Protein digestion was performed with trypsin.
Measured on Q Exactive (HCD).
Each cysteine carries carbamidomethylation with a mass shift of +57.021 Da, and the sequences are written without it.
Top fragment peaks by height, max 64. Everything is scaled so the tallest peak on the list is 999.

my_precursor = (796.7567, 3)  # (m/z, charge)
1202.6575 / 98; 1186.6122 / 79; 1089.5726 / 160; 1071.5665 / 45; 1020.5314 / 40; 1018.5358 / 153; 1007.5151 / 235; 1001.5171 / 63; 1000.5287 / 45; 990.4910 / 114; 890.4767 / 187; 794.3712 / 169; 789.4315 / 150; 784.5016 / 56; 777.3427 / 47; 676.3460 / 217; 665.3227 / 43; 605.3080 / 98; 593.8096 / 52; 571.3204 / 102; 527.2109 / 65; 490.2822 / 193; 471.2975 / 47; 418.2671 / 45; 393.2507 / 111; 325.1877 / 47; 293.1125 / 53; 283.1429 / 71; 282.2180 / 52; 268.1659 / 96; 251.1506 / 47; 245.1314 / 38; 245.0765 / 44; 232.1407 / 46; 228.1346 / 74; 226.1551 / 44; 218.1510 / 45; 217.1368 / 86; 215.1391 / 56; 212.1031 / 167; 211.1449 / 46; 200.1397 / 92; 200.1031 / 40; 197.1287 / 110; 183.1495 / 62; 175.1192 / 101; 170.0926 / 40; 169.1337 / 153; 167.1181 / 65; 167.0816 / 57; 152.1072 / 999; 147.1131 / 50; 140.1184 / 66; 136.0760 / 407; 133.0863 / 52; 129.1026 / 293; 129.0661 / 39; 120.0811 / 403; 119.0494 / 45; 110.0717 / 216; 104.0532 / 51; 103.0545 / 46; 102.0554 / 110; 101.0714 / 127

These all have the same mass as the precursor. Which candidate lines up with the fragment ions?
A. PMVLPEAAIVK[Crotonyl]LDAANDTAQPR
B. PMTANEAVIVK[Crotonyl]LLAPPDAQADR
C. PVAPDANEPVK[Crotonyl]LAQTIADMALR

C.

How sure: 90%
Explained peaks: y1 at 175.1192, y4 at 490.2822, y5 at 605.3080, y6 at 676.3460, y7 at 789.4315, y8 at 890.4767, y9 at 1018.5358, y10 at 1089.5726, y11 at 1202.6575, b2 at 197.1287, b3 at 268.1659, b7 at 665.3227, b8 at 794.3712, b10 at 990.4910, b11 at 1186.6122, b11++ at 593.8096, y9-H2O at 1000.5287, y9-NH3 at 1001.5171, y10-H2O at 1071.5665, b8-NH3 at 777.3427, a2 at 169.1337, internal PVK[Crotonyl] at 393.2507, internal PDANE at 527.2109, imm(Q) at 101.0714, imm(E) at 102.0554, imm(M) at 104.0532